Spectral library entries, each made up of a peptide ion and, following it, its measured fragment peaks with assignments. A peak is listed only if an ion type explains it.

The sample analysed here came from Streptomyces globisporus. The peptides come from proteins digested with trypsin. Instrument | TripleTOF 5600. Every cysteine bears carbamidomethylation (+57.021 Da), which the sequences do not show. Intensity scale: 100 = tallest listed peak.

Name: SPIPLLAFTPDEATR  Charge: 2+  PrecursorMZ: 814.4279
70.067: 23 [Imm-P] | 86.097: 79 [Imm-L/I] | 120.081: 7 [Imm-F] | 157.099: 31 [a2]
157.107: 10 [y1-H2O] | 173.092: 12 [internal AT] | 185.094: 36 [b2] | 211.143: 37 [internal PI]
280.164: 14 [b3-H2O] | 298.178: 11 [b3] | 476.243: 13 [y4] | 665.854: 29 [y12^2]
688.322: 29 [y6] | 789.376: 24 [y7] | 936.441: 34 [y8] | 1007.473: 68 [y9]
1120.575: 40 [y10] | 1233.627: 13 [y11] | 1312.665: 13 [y12-H2O] | 1330.704: 100 [y12]
Certainty: highly likely, 90%

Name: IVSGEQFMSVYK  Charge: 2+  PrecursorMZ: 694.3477
86.097: 71 [Imm-L/I] | 147.114: 11 [y1] | 185.166: 100 [a2] | 213.160: 42 [b2]
274.102: 4 [internal SGE] | 276.136: 4 [internal QF] | 300.189: 3 [b3] | 310.174: 13 [y2]
402.160: 4 [internal SGEQ] | 496.279: 22 [y4] | 588.273: 3 [y10^2] | 627.317: 11 [y5]
685.341: 5 [prec-H2O^2] | 774.384: 21 [y6] | 885.402: 3 [y7-NH3] | 902.450: 5 [y7]
1031.488: 4 [y8] | 1088.505: 21 [y9] | 1157.545: 3 [y10-H2O] | 1175.552: 88 [y10]
1274.607: 4 [y11]
Certainty: almost certain, 99%

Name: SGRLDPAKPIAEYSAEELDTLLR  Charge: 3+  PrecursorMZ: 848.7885
86.097: 100 [Imm-L/I] | 136.076: 25 [Imm-Y] | 175.121: 83 [y1] | 502.331: 53 [y4]
529.278: 93 [b5] | 697.365: 29 [b7] | 825.470: 23 [b8] | 859.486: 30 [y7]
922.507: 21 [b9] | 988.550: 18 [y8] | 1059.565: 36 [y9] | 1146.594: 44 [y10]
1309.664: 43 [y11] | 1438.694: 24 [y12]
Certainty: highly likely, 90%